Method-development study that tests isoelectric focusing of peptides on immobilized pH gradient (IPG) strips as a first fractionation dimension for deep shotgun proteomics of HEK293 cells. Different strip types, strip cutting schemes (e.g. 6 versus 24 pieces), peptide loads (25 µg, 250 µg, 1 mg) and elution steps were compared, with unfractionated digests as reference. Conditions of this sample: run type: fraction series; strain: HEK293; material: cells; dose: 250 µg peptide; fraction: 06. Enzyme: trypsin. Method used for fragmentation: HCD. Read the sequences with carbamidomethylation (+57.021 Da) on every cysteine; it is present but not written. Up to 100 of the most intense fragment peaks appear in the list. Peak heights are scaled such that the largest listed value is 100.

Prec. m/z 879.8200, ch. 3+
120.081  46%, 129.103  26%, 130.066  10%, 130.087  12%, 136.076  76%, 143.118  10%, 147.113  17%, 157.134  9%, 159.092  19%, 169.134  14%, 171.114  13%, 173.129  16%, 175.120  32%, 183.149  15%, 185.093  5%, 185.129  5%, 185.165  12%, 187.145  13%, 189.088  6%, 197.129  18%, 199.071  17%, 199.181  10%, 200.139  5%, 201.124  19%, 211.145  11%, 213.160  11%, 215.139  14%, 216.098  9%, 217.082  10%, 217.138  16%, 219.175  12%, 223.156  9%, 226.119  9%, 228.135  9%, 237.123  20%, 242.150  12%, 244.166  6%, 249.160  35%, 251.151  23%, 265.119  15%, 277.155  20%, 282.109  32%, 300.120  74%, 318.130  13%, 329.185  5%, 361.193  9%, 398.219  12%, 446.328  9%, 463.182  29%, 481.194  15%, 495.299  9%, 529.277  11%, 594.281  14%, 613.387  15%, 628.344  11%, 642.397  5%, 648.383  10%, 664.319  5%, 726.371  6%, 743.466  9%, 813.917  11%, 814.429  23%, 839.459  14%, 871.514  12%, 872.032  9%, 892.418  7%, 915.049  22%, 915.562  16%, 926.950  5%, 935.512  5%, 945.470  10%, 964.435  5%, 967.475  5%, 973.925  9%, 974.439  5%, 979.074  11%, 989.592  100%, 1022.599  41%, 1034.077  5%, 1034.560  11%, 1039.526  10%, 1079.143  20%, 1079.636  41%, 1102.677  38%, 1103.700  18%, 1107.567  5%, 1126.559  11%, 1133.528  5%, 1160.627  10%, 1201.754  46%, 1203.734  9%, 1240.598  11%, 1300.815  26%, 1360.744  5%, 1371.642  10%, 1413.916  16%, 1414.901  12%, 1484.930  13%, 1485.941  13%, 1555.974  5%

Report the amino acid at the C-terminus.
Lysine [K].

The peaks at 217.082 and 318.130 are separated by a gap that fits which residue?
With a residue mass of 101.048, threonine (T) matches the gap of 101.048.

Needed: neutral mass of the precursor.
With 1.00728 as the proton mass, (m/z − 1.00728) × 3 = 2636.438 Da.

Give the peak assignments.
y1 = 147.11; y5 = 642.40; y8 = 989.59; y8 2+ = 495.30; y9 = 1102.68; y10 = 1201.75; y11 = 1300.82; y12 = 1413.92; y13 = 1484.93; y14 = 1555.97; y16 2+ = 915.05; y17 2+ = 979.07; y18 2+ = 1022.60; y19 2+ = 1079.14; b2 = 217.08; b3 = 318.13; b4 = 481.19; b5 = 594.28; y1-H2O = 129.10; y1-NH3 = 130.09; y2-NH3 2+ = 130.07; b2-H2O = 199.07; b3-H2O = 300.12; b4-H2O = 463.18; a2 = 189.09; internal-AL-CO = 157.13; internal-LS-CO = 173.13; internal-LP-CO = 183.15; internal-AL = 185.13; internal-LV-CO = 185.17; internal-LS = 201.12; internal-LP = 211.15; internal-LV = 213.16; internal-SQ = 216.10; internal-HI-CO = 223.16; internal-TY-CO = 237.12; internal-YL-CO = 249.16; internal-HI = 251.15; internal-TY = 265.12; internal-YL = 277.16; internal-LSQ = 329.19; Y immonium = 136.08; W immonium = 159.09; y19 2+ 13C = 1079.64; y13 13C = 1485.94

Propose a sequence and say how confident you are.
* DTTYLSQSWAALVVLPHIRPLEK | 0.99

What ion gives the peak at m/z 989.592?
m/z 989.592 is identified as y8, representing the last 8 residues (PHIRPLEK), charge 1+.

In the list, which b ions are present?
b2, b3, b4 and b5.